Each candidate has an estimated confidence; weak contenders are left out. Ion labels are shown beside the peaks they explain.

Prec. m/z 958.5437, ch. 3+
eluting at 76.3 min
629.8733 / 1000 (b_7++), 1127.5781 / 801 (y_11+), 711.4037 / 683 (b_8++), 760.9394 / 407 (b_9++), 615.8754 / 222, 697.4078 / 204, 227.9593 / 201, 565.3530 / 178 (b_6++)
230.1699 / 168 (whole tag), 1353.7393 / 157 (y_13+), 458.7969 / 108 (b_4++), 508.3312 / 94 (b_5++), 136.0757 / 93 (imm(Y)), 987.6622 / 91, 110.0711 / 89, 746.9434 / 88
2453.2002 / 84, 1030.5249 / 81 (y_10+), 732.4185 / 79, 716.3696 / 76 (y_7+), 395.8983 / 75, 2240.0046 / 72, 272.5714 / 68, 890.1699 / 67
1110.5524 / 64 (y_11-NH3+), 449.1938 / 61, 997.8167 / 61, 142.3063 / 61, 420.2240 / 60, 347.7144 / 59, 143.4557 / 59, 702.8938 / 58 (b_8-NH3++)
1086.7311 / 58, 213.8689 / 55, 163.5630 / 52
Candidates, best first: {"(+229.16)-K(+229.16)IESVNEYVLIPNSIEAAQAAR": "90%"}
Modified residues: a TMT 6/10/11-plex tag on the N-terminus and a TMT 6/10/11-plex tag on K1
Intensity explained: 68%
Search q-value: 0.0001
Residues whose order the peaks leave open: K1-S4, N13-I15, E16-R22

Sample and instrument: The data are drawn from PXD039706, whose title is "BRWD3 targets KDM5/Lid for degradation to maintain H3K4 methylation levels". The sample analysed here came from Drosophila melanogaster. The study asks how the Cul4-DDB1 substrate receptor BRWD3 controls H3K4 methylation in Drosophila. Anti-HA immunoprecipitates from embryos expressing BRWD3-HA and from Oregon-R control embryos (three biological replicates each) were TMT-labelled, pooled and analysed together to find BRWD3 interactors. Sample details: material: embryos; time: 18-24 h after egg laying; extract: anti-HA immunoprecipitation; mixed conditions: BRWD3-HA IP and Oregon-R control IP, 3 replicates each. Digestion of the proteins employed trypsin. Instrument = Orbitrap Fusion; fragmentation = HCD.